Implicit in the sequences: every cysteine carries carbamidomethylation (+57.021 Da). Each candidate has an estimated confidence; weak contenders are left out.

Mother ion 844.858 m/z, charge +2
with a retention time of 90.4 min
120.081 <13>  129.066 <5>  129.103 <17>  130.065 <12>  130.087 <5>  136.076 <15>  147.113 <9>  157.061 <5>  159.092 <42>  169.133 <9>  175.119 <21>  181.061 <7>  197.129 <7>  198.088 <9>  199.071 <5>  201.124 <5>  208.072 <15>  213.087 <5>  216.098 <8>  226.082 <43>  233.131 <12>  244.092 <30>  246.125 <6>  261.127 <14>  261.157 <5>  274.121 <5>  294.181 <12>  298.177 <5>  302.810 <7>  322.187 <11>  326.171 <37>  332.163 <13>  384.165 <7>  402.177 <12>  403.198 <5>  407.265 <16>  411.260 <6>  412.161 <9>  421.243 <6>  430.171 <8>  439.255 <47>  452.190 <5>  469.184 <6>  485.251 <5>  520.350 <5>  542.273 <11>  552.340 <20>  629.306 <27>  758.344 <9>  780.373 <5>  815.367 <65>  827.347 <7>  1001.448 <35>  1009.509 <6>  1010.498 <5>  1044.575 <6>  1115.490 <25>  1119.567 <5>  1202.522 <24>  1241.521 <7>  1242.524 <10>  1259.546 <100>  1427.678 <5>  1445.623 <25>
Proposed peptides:
1. [+42.0106]-NSWGSNWGESGYFR (85%)
PTMs: acetylation on the N-terminus
Molecular formula: C76H97N21O24
Matched intensity: 61%
Bond coverage: 13 of 13
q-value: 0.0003
Protein match: Dipeptidyl peptidase 1 (Ctsc, P97821)
Species: Mus musculus
Peak identities: y11 1259.546; y7 815.367; b2-H2O 226.082; immonium W 159.092; y8 1001.448; b2 244.092; y5 629.306; y9 1115.490; y12 1445.623; y10 1202.522; y1 175.119; immonium Y 136.076; immonium F 120.081; a3 402.177; y2 322.187; y4 542.273; y11-NH3 1242.524; y6 758.344; b3-H2O 412.161; b3 430.171; a2 216.098; internal-SW-CO 246.125; b4-H2O 469.184; a1 129.066; b1 157.061; internal-SW 274.121; y3 485.251

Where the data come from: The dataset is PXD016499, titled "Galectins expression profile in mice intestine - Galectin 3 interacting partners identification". Sample species: Mus musculus. Recorded for this sample: strain: C57BL/6; material: jejunum enterocytes. Digestion was done with trypsin. Spectra were acquired by HCD fragmentation.